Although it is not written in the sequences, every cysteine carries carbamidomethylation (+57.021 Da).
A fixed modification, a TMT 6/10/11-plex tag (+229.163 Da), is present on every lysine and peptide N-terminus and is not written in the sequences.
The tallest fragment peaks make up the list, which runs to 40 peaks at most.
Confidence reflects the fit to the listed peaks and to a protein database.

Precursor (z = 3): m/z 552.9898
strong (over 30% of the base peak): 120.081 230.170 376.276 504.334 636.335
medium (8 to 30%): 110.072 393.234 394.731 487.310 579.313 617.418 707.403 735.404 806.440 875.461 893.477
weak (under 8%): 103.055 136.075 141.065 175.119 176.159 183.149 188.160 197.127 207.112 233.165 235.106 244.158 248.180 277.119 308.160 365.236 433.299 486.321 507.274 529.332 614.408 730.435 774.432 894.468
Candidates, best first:
- YWGVASFLQK (prob. 99%)
Mods: only the fixed ones | Intensity explained: 81% | Backbone bonds with an ion: 9 of 9 | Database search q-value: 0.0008
Interpreted peaks: immonium F at 120.081 | immonium Y at 136.075 | int. SF-CO at 207.112 | cleaved tag at 230.170 | int. SF at 235.106 | y2-NH3^2+ at 244.158 | a1 at 365.236 | y1 at 376.276 | b1 at 393.234 | y2-H2O at 486.321 | y2-NH3 at 487.310 | y2 at 504.334 | b2 at 579.313 | y3 at 617.418 | b3 at 636.335 | a4 at 707.403 | b4 at 735.404 | b5 at 806.440 | b6-H2O at 875.461 | b6 at 893.477

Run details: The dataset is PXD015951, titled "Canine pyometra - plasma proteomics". Sample source (organism): Canis lupus familiaris. Experimental condition: material: blood plasma. Proteolysis was carried out with trypsin. Analysis was carried out on Q Exactive Plus.